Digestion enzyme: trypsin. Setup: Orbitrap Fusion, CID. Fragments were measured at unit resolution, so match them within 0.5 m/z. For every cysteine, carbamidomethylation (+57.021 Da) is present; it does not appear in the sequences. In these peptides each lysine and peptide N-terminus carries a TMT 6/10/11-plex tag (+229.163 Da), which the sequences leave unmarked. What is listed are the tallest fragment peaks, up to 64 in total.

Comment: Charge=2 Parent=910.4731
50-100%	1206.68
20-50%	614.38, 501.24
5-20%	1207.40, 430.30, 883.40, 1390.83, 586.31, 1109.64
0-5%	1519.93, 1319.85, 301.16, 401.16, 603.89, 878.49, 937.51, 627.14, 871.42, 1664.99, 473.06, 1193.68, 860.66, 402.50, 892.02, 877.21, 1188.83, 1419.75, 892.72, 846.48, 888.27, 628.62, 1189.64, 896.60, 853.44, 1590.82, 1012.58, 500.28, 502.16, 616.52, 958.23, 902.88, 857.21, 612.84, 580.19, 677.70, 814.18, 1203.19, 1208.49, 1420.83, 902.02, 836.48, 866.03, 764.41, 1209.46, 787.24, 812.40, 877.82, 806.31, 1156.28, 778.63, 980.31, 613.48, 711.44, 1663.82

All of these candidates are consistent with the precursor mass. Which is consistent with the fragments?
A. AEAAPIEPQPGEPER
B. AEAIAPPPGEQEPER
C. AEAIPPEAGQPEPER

Answer: C
Series b and y, matched ions: 9 for A, 12 for B and 19 for C.

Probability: 99%
Peak identities: 401.16 -> y3 +PER | 627.14 -> y5 +PE | 883.40 -> y8 +AGQ | 1109.64 -> y10 +PE | 1206.68 -> y11 +P | 603.89 -> y11++ | 1319.85 -> y12 +I | 1390.83 -> y13 +A | 1519.93 -> y14 +E | 301.16 -> b1 +A | 430.30 -> b2 +E | 501.24 -> b3 +A | 614.38 -> b4 +I | 937.51 -> b7 +PPE | 1193.68 -> b10 +AGQ | 1419.75 -> b12 +PE | 586.31 -> a4 | 502.16 -> b3 iso1 | 1420.83 -> b12 iso1